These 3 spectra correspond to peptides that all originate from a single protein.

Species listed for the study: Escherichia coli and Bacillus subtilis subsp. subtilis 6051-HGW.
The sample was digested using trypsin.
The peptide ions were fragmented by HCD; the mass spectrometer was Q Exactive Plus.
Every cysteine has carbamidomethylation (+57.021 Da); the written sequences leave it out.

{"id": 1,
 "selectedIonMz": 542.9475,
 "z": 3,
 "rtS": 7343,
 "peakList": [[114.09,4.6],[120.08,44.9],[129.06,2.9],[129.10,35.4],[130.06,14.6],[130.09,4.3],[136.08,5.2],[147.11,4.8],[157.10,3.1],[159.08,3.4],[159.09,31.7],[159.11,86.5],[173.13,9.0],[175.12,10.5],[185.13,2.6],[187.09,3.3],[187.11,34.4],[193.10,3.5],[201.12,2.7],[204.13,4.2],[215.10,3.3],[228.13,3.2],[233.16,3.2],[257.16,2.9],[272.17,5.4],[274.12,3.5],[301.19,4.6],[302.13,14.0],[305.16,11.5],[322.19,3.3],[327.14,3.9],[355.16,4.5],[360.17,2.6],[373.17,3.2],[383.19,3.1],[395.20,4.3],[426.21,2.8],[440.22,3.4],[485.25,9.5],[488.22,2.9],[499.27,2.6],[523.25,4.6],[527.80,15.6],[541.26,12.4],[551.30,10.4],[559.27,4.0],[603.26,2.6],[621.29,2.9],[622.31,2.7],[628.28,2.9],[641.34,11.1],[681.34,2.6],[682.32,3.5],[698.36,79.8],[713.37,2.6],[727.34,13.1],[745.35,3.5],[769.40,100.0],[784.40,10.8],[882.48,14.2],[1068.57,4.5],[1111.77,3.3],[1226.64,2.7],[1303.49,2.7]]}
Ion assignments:
* 120.08 = imm F
* 129.06 = AG internal
* 129.10 = VG-CO internal
* 136.08 = imm Y
* 157.10 = VG internal
* 159.09 = imm W
* 159.11 = a2
* 185.13 = IA internal
* 187.11 = b2
* 215.10 = VD internal
* 228.13 = AGV internal
* 302.13 = b3
* 305.16 = y2-NH3
* 322.19 = y2
* 373.17 = DVGT internal
* 383.19 = b4-H2O
* 440.22 = b5-H2O
* 485.25 = y3
* 541.26 = b6-H2O
* 559.27 = b6
* 641.34 = y5
* 681.34 = y6-NH3
* 698.36 = y6
* 727.34 = b7-H2O
* 745.35 = b7
* 769.40 = y7
* 882.48 = y8
* 1068.57 = y9
* 1226.64 = y11
Peptide candidates:
1. SVDVGTWIAGVGYRF (almost certain)

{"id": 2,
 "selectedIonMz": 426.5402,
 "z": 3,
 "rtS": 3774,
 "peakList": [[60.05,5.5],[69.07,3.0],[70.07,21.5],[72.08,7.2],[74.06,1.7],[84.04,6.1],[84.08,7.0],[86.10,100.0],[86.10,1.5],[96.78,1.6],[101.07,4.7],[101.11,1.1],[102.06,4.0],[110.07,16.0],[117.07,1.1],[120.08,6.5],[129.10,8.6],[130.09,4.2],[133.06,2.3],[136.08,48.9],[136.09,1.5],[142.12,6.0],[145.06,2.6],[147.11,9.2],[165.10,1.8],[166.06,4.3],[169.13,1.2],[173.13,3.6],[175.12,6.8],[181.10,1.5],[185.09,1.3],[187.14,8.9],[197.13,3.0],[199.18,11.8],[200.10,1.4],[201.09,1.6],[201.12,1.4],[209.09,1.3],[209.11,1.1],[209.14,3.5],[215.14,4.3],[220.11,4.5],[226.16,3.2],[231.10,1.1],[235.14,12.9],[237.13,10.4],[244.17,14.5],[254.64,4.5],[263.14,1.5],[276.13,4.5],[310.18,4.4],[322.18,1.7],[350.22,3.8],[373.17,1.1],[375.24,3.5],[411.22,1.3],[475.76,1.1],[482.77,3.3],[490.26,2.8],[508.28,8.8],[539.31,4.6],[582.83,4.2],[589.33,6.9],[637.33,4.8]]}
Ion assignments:
* 70.07 = imm P
* 74.06 = y1++
* 84.04 = imm E-H2O
* 84.08 = imm K-NH3
* 101.07 = imm Q
* 101.11 = imm K
* 102.06 = imm E
* 120.08 = imm F
* 129.10 = y1-H2O
* 130.09 = y1-NH3
* 136.08 = imm Y
* 147.11 = y1
* 254.64 = y4++
* 276.13 = b2
* 310.18 = y2
* 411.22 = y3
* 490.26 = y4-H2O
Peptide candidates:
1. FQTTEYPTYK (almost certain)

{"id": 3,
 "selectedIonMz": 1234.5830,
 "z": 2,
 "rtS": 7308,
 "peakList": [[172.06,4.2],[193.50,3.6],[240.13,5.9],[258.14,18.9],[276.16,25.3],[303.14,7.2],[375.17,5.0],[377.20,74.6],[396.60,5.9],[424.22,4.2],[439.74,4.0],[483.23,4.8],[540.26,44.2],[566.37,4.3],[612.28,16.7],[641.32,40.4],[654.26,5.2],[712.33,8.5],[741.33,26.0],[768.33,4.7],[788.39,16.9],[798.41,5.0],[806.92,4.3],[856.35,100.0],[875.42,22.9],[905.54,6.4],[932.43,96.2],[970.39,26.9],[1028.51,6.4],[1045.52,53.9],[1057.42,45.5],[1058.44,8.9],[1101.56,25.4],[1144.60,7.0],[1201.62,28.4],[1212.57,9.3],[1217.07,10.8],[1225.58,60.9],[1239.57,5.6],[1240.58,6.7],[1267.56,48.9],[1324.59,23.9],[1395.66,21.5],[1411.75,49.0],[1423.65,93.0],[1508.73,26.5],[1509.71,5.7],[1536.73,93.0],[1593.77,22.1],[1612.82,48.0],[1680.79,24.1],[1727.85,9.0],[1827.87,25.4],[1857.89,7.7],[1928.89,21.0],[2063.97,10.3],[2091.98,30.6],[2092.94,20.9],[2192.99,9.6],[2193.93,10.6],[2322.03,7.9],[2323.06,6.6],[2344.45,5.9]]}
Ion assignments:
* 258.14 = y2-H2O
* 276.16 = y2
* 303.14 = b2-NH3
* 377.20 = y3
* 483.23 = b3
* 540.26 = y4
* 612.28 = b4
* 641.32 = y5
* 712.33 = b12++
* 741.33 = b5
* 788.39 = y6
* 798.41 = y15-NH3++
* 806.92 = y15++
* 856.35 = b6
* 875.42 = y7
* 932.43 = y8
* 970.39 = b7
* 1028.51 = y9-NH3
* 1045.52 = y9
* 1057.42 = b8
* 1144.60 = y10
* 1201.62 = y11
* 1225.58 = precursor-H2O++
* 1239.57 = a10
* 1240.58 = a10 isotope
* 1267.56 = b10
* 1324.59 = b11
* 1395.66 = a12
* 1411.75 = y13
* 1423.65 = b12
* 1508.73 = a13
* 1536.73 = b13
* 1593.77 = b14
* 1612.82 = y15
* 1680.79 = b15
* 1727.85 = y16
* 1827.87 = b16
* 1928.89 = b17
* 2063.97 = a18
* 2091.98 = b18
* 2192.99 = b19
* 2322.03 = b20
Peptide candidates:
1. YRYEEDNSPLGVIGSFTYTEK (almost certain)

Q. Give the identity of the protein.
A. Outer membrane protein X (ompX, P0A919, Escherichia coli).

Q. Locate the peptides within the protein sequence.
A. YRYEEDNSPLGVIGSFTYTEK (51-71), FQTTEYPTYK (113-122), SVDVGTWIAGVGYRF (157-171).

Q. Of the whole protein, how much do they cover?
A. Coverage = 46/171 residues = 27%.